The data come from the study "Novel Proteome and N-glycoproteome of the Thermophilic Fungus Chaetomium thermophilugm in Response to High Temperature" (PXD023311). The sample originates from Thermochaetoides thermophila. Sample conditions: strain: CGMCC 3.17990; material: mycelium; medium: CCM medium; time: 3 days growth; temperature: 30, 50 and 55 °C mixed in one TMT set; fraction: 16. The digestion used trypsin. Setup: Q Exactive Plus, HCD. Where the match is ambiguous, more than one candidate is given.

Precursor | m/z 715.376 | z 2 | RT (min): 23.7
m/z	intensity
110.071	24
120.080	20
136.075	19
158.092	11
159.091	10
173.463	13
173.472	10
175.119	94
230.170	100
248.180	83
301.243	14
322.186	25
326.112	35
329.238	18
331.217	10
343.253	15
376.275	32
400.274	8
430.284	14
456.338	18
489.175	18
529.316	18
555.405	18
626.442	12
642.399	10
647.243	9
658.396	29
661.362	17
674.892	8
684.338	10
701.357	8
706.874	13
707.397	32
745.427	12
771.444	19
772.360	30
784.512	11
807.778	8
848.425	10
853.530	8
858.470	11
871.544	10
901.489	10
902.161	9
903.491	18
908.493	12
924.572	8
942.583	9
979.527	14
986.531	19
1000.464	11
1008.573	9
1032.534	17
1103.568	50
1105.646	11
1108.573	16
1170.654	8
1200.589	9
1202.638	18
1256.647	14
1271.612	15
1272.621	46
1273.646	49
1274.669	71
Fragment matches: 175.119 (y(1)+ +R), 322.186 (y(2)+ +F), 772.360 (y(6)+), 1000.464 (y(8)+ +ID), 331.217 (b(1)+ +(tmt)-T), 430.284 (b(2)+ +V), 658.396 (b(4)+ +ID), 745.427 (b(5)+ +S), 908.493 (b(6)+ +Y), 979.527 (b(7)+ +A), 1108.573 (b(8)+ +E), 158.092 (y(1)-NH3+), 120.080 (imm. F), 136.075 (imm. Y), 230.170 (whole tag)
Interpretation: (tmt)-TVIDSYAEFR (prob. 99%)
Modified residues: a TMT 6/10/11-plex tag on the N-terminus
Calculated mass: 1428.7452 Da
Backbone bonds with an ion: 8 of 9
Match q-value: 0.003
From protein: Trehalose synthase-like protein (CTHT_0019540, G0S338)
Residues: 784-793
Species: Chaetomium thermophilum
Termini: one end was not made by the enzyme
Order taken from the database: I3-D4